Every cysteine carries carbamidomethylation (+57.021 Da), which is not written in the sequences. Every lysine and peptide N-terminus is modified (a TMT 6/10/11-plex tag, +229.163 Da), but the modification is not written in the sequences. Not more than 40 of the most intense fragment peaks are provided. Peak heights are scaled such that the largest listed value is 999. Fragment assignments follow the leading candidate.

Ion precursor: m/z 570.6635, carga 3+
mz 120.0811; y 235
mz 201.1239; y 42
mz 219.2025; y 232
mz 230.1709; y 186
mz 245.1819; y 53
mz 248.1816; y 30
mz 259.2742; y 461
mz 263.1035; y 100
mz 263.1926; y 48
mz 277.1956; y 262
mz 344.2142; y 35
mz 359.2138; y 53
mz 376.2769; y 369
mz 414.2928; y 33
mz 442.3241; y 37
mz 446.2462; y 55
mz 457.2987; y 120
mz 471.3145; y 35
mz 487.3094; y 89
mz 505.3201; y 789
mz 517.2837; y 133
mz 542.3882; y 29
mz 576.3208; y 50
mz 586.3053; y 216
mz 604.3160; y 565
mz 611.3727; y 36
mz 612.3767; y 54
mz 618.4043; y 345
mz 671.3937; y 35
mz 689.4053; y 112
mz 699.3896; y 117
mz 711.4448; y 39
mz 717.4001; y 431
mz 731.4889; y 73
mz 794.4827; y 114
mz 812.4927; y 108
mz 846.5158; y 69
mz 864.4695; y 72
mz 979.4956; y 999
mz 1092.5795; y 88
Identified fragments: [(376.2769, "y1 +K"), (505.3201, "y2 +E"), (618.4043, "y3 +I"), (731.4889, "y4 +L"), (846.5158, "y5 +D"), (359.2138, "b1 +E"), (446.2462, "b2 +S"), (517.2837, "b3 +A"), (604.3160, "b4 +S"), (717.4001, "b5 +I"), (864.4695, "b6 +F"), (979.4956, "b7 +D"), (1092.5795, "b8 +L"), (487.3094, "y2-H2O"), (586.3053, "b4-H2O"), (699.3896, "b5-H2O"), (576.3208, "a4"), (689.4053, "a5"), (201.1239, "int(SI)"), (263.1035, "int(FD)"), (120.0811, "imm(F)"), (230.1709, "whole tag")]
Top candidate: ESASIFDLIEK
Estimated probability: 99%
Molecular formula: C72[13C]8H130N14[15N]2O24
Calculated monoisotopic mass: 1708.9653 Da
Explained intensity: 75%
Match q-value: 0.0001
Source protein: Isochorismate synthase MenF (menF, P23973)
Position in protein: 365-375
Residues whose order the peaks leave open: none

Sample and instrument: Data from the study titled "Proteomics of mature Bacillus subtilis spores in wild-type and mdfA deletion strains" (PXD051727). The sample comes from Bacillus subtilis PY79. Sample details: strain: PY79; material: mature spores; extract: high pH reversed-phase peptide fraction; fraction: 4. Proteins were cut into peptides with trypsin. These spectra were measured on Orbitrap Fusion.